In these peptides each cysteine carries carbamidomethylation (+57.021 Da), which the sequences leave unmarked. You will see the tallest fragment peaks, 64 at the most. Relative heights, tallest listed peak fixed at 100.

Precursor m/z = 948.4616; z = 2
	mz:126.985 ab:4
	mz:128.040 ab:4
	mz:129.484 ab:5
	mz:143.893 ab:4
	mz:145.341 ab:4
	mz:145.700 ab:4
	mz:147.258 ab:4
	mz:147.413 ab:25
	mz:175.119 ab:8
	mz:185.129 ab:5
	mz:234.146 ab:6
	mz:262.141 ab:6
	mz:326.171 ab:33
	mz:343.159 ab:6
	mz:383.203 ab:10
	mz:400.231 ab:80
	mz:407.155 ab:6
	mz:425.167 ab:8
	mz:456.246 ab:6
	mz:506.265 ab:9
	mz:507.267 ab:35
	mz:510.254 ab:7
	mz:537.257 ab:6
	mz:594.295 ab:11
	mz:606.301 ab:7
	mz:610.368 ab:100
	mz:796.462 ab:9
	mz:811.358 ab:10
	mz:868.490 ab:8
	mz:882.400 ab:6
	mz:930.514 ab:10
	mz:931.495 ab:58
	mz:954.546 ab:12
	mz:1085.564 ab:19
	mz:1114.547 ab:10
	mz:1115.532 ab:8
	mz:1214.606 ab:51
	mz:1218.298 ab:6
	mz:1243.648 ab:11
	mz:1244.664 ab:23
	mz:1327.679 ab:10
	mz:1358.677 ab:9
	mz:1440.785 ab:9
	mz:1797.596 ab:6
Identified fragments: 175.119 [y1], 400.231 [y3], 610.368 [y5], 796.462 [y7], 954.546 [y9], 1243.648 [y12], 1358.677 [y13], 425.167 [b4], 383.203 [y3-NH3], 407.155 [b4-H2O], 326.171 [PLD internal]
Match: (-17.03)-QESPLDGTMSASVPIPQR
Confidence in the match: firm
Molecular formula: C80H130N22O29S
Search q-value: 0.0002
Protein: CREB3 regulatory factor-like (LOC113498297, A0A7E5W0F1)
Taxon: Trichoplusia ni
Order taken from the database: Q1-P4, G7-M9, S10-A11, S12-V13, P14-I15, P16-Q17

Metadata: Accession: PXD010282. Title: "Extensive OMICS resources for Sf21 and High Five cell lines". Species in the dataset: Spodoptera frugiperda and Trichoplusia ni. Sample details: strain: High Five; material: cells; extract: tryptic peptides, high pH reversed-phase prefractionated; method: MaxQuant Andromeda peak list, HCD FTMS. The peptides result from digestion with trypsin. The software merged each recognised isotope cluster into one peak at charge 1.